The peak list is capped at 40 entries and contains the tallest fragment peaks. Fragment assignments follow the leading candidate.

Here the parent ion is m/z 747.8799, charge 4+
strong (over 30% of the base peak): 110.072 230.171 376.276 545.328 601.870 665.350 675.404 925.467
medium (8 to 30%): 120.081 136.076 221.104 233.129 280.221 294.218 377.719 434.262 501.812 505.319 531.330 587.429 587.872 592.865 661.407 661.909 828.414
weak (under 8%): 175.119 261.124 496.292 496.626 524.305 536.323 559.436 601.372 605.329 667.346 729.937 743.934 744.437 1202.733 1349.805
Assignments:
376.276 → y1 +K[TMT6plex]
505.319 → y2 +E
665.350 → y3 +C[Carbamidomethyl]
828.414 → y4 +Y
925.467 → y5 +P
587.429 → b1 +[TMT6plex]-K[TMT6plex]
294.218 → b1^2
501.812 → b5^2
545.328 → b6^2 +S
1202.733 → b7 +L
601.870 → b7^2
1349.805 → b8 +F
675.404 → b8^2
743.934 → b9^2 +H
496.292 → b9^3
536.323 → b6-H2O^2
592.865 → b7-H2O^2
559.436 → a1
233.129 → int PY-CO
261.124 → int PY
110.072 → immonium H
120.081 → immonium F
136.076 → immonium Y
230.171 → cleaved tag
496.626 → b9^3 isotope
744.437 → b9^2 isotope
First choice: [TMT6plex]-K[TMT6plex]PFGNSLFHM[Oxidation]EDGEPYC[Carbamidomethyl]EK[TMT6plex]
Assignment confidence: secure
Other possibilities: n/a
Modified residues: a TMT 6/10/11-plex tag on the N-terminus, a TMT 6/10/11-plex tag on K1, oxidation on M10, carbamidomethylation on C17 and a TMT 6/10/11-plex tag on K19; Mass error: +4.6 ppm; Share of listed intensity explained: 82%; Bonds covered: 11 of 18; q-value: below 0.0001; Protein: LIM domain-binding protein 3 (Ldb3, Q9JKS4); Measured neutral mass: 2987.490 Da; Residues the ladder does not order: P2-N5, M10-E14

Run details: This sample is of Mus musculus origin. Conditions of this sample: material: skeletal muscle. Proteins were proteolysed with trypsin. What were the spectra measured on? Q Exactive HF.